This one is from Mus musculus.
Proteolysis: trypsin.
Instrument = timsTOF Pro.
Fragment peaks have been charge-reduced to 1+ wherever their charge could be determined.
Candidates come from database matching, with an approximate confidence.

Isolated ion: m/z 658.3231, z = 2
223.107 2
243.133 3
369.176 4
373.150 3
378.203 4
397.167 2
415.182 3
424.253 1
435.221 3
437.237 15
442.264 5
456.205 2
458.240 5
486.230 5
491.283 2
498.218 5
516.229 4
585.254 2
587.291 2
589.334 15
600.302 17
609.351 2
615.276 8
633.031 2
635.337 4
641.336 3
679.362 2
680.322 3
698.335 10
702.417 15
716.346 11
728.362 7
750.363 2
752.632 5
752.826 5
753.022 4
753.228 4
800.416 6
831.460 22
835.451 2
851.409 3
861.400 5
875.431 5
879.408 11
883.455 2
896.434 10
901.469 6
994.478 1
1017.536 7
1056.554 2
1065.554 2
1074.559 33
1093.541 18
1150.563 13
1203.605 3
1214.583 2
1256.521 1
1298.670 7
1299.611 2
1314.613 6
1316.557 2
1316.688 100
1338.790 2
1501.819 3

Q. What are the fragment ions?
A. 223.107 is y2, 437.237 is y3, 600.302 is y4, 800.416 is y6, 901.469 is y7, 415.182 is b4, 516.229 is b5, 716.346 is b7, 879.408 is b8, 1093.541 is b9, 1150.563 is b10, 883.455 is y7-H2O, 397.167 is b4-H2O, 498.218 is b5-H2O, 585.254 is b6-H2O, 698.335 is b7-H2O, 861.400 is b8-H2O, 851.409 is a8, 435.221 is internal YK(hib)G, 491.283 is internal LYK(hib)

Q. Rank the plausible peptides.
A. EEGVTSLYK(hib)GF 90%

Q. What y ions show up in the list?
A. y2, y3, y4, y6 and y7.

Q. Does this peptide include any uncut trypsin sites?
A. Count: 0.

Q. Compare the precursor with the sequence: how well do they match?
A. That is an error of -2.1 ppm, since the calculated m/z is 658.3245.

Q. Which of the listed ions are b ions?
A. b4, b5, b7, b8, b9 and b10.